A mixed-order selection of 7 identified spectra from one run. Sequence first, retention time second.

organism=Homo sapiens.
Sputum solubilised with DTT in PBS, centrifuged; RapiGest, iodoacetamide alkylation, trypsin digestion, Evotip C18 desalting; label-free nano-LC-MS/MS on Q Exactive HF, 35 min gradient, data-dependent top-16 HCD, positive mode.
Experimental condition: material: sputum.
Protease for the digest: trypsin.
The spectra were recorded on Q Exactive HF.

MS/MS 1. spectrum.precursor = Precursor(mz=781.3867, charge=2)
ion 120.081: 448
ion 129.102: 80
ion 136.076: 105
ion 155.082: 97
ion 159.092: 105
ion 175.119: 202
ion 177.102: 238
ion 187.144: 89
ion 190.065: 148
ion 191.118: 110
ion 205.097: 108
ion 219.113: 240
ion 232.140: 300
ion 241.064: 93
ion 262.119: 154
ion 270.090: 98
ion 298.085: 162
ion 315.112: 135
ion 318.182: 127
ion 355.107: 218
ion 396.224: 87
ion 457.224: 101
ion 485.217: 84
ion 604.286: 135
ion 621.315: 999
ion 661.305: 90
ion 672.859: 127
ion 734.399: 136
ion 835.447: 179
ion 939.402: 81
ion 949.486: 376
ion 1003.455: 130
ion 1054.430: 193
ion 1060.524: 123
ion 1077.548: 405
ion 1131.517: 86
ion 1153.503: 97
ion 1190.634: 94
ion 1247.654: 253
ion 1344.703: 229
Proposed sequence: [Carbamidomethyl]-C[Carbamidomethyl]PGLQNTIPWYR (90%)
Assignments: 136.076 immonium Y | 155.082 int PG | 159.092 immonium W | 175.119 y1 | 190.065 a1 | 315.112 b2 | 396.224 int PGLQ | 457.224 a4 | 485.217 b4 | 604.286 y4-NH3 | 621.315 y4 | 672.859 y11++ | 734.399 y5 | 835.447 y6 | 949.486 y7 | 1060.524 y8-NH3 | 1077.548 y8 | 1190.634 y9 | 1247.654 y10 | 1344.703 y11
Recorded at 27.7 min

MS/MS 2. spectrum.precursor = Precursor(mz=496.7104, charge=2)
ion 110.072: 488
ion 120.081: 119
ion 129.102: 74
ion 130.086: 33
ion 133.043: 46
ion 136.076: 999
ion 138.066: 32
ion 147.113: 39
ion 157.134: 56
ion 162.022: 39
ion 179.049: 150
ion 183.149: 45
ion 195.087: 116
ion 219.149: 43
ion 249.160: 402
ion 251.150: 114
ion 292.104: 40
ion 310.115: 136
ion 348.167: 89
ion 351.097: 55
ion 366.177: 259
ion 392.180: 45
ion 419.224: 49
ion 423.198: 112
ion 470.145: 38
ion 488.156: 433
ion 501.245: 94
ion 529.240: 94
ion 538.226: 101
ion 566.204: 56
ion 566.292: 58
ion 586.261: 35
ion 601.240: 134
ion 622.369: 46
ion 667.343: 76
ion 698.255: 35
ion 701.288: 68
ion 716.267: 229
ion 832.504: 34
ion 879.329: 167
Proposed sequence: LYDLHGDC[Carbamidomethyl] (99%)
Assignments: 110.072 immonium H | 133.043 immonium C(cam) | 136.076 immonium Y | 179.049 y1 | 195.087 int HG | 249.160 a2 | 251.150 int LH | 310.115 int HGD | 351.097 y3 | 366.177 int DLH | 392.180 b3 | 423.198 int DLHG | 470.145 y4-H2O | 488.156 y4 | 529.240 int YDLH | 601.240 y5 | 698.255 y6-H2O | 716.267 y6 | 879.329 y7
Recorded at 20.5 min

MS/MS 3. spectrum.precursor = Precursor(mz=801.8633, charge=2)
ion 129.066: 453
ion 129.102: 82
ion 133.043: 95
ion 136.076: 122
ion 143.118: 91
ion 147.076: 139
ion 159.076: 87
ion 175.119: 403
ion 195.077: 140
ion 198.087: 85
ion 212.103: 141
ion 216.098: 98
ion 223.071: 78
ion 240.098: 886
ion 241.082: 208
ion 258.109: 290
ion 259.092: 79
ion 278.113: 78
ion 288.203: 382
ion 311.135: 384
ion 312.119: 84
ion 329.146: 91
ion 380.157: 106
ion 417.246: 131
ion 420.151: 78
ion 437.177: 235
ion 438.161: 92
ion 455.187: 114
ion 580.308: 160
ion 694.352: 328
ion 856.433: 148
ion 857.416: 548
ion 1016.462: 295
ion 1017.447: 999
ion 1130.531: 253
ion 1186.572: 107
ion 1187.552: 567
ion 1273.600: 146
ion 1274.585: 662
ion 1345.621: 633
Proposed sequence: EQASGLC[Carbamidomethyl]YNYQ[Deamidated]IR (99%)
Assignments: 133.043 immonium C(cam) | 136.076 immonium Y | 159.076 int AS | 175.119 y1 | 198.087 int ASG-H2O | 216.098 int ASG | 240.098 b2-H2O | 241.082 b2-NH3 | 258.109 b2 | 278.113 int YN | 288.203 y2 | 311.135 b3-H2O | 312.119 b3-NH3 | 329.146 b3 | 417.246 y3 | 455.187 b5-H2O | 580.308 y4 | 694.352 y5 | 857.416 y6 | 1017.447 y7 | 1130.531 y8 | 1187.552 y9 | 1274.585 y10 | 1345.621 y11
Recorded at 23.0 min

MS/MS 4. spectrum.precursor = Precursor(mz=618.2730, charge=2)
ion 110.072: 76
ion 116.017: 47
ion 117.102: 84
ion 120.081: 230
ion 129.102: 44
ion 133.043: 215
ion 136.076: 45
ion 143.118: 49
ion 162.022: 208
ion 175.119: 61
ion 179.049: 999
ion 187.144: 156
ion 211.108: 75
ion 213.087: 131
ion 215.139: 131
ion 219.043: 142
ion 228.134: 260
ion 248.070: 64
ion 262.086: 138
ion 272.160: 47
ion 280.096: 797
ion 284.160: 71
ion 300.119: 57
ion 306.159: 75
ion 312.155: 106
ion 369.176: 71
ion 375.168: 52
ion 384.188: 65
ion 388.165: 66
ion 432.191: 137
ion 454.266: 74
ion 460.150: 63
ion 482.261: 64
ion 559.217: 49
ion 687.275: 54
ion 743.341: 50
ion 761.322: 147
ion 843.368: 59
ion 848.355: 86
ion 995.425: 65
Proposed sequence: VQC[Carbamidomethyl]SPDVGLTC[Carbamidomethyl] (99%)
Assignments: 133.043 immonium C(cam) | 179.049 y1 | 187.144 int LT-CO | 211.108 b2-NH3 | 213.087 int PD | 215.139 int LT | 228.134 b2 | 248.070 int C[Carbamidomethyl]S | 262.086 y2-H2O | 272.160 int GLT | 280.096 y2 | 300.119 int SPD | 312.155 int PDV | 369.176 int PDVG | 375.168 y3-H2O | 388.165 b3 | 432.191 y4-H2O | 460.150 int C[Carbamidomethyl]SPD | 482.261 int PDVGL | 687.275 b6 | 743.341 y7-H2O | 843.368 b8
Recorded at 23.5 min

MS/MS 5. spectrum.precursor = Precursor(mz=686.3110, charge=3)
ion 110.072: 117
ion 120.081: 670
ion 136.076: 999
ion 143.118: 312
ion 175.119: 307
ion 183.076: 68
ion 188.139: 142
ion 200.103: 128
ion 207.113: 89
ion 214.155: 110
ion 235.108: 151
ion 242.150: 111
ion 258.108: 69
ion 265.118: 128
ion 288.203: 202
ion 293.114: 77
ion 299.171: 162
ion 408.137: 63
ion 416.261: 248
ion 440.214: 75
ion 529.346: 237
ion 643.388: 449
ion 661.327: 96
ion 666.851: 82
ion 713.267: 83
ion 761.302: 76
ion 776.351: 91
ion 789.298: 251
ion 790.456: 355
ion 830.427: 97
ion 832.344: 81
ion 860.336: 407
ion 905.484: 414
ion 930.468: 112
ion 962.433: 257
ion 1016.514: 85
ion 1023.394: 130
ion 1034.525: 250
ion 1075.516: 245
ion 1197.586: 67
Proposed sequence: FSEHC[Carbamidomethyl]GAAYEDFNIQLR (99%)
Assignments: 110.072 immonium H | 120.081 immonium F | 136.076 immonium Y | 175.119 y1 | 200.103 int GAA | 207.113 a2 | 214.155 int IQ-CO | 235.108 b2 | 242.150 int IQ | 265.118 int YE-CO | 288.203 y2 | 293.114 int YE | 408.137 int YED | 416.261 y3 | 529.346 y4 | 643.388 y5 | 661.327 y11-H2O++ | 761.302 a7 | 789.298 b7 | 790.456 y6 | 832.344 a8 | 860.336 b8 | 905.484 y7 | 1016.514 y8-H2O | 1023.394 b9 | 1034.525 y8 | 1197.586 y9
Recorded at 24.4 min

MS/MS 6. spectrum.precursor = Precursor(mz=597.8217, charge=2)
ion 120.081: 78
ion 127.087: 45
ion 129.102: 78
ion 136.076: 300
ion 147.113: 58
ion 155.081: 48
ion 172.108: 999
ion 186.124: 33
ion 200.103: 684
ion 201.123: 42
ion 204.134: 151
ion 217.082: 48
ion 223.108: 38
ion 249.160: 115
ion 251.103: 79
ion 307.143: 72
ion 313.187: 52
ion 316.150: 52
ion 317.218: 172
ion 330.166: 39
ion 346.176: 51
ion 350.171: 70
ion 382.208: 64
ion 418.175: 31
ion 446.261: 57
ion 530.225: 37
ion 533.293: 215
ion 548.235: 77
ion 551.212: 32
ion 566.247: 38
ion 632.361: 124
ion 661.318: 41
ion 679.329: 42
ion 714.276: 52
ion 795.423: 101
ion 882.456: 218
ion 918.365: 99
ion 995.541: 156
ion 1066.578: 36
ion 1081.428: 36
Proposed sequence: [Carbamidomethyl]-AALSYVSEIGK (85%)
Assignments: 129.102 y1-H2O | 136.076 immonium Y | 147.113 y1 | 172.108 a2 | 186.124 y2-H2O | 200.103 b2 | 201.123 int LS | 204.134 y2 | 217.082 int SE | 223.108 int SY-CO | 251.103 int SY | 313.187 b3 | 316.150 int VSE | 317.218 y3 | 330.166 int SEI | 350.171 int SYV | 382.208 b4-H2O | 446.261 y4 | 533.293 y5 | 632.361 y6 | 795.423 y7 | 882.456 y8 | 995.541 y9 | 1066.578 y10
Recorded at 23.4 min

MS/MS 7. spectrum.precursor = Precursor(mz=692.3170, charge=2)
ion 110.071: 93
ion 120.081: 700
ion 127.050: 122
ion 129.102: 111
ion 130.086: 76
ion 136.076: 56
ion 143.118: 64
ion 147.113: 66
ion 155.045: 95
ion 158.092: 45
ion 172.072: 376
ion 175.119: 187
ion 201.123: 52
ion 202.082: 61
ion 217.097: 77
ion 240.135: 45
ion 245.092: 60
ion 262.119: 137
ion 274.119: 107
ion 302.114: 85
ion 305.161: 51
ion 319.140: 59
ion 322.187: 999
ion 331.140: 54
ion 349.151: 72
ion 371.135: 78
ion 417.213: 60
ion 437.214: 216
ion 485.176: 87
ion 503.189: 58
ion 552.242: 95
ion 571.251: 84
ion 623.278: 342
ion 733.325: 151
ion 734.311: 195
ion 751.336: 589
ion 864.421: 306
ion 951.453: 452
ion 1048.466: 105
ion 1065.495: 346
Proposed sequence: GNFNSIQADDFR (99%)
Assignments: 120.081 immonium F | 155.045 b2-NH3 | 158.092 y1-NH3 | 172.072 b2 | 175.119 y1 | 201.123 int SI | 202.082 int NS | 262.119 int NF | 302.114 b3-NH3 | 305.161 y2-NH3 | 319.140 b3 | 322.187 y2 | 331.140 int FNS-H2O | 349.151 int FNS | 437.214 y3 | 503.189 b5-NH3 | 552.242 y4 | 623.278 y5 | 733.325 y6-H2O | 734.311 y6-NH3 | 751.336 y6 | 864.421 y7 | 951.453 y8 | 1048.466 y9-NH3 | 1065.495 y9
Recorded at 22.9 min